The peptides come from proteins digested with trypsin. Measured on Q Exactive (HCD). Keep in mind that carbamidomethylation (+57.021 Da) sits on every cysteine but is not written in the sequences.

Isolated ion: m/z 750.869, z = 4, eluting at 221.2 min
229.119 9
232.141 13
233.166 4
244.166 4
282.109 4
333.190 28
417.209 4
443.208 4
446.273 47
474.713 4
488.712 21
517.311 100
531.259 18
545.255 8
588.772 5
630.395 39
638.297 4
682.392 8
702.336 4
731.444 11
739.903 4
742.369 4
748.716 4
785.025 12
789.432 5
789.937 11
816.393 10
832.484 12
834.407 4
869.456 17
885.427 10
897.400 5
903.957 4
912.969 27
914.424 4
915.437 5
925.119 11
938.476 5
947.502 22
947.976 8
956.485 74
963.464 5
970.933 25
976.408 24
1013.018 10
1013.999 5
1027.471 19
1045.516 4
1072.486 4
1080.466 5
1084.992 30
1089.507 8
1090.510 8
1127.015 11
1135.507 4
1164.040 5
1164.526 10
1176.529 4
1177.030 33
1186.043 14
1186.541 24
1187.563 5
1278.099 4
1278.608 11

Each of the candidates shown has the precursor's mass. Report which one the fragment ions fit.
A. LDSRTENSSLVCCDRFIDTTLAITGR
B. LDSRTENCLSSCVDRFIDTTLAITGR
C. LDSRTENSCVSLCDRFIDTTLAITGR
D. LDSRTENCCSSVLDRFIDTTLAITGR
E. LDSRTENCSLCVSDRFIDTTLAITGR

LDSRTENCLSSCVDRFIDTTLAITGR, listed as B.

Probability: 99%
Labelled peaks: 517.311 -> y5; 956.485 -> y17++; 446.273 -> y4; 630.395 -> y6; 1177.030 -> b20-H2O++; 1084.992 -> b18++; 333.190 -> y3; 912.969 -> y16++; 970.933 -> b16++; 976.408 -> b8; 1186.541 -> b20++ iso1; 947.502 -> y9; 488.712 -> b8++; 1027.471 -> b17++; 869.456 -> y15++; 1186.043 -> b20++; 232.141 -> y2; 832.484 -> y8; 731.444 -> y7; 1278.608 -> b22++ iso1; 1127.015 -> b19-NH3++; 816.393 -> b7; 1013.018 -> y18++; 229.119 -> b2; 1090.510 -> b9 iso1; 1089.507 -> b9; 545.255 -> b9++; 947.976 -> y17-NH3++; 682.392 -> y12++; 789.432 -> y14++; 897.400 -> b15++; 588.772 -> b10++; 1072.486 -> b9-NH3; 739.903 -> y13++; 1135.507 -> b19++; 903.957 -> y16-H2O++; 1278.099 -> b22++; 702.336 -> b6; 1176.529 -> b10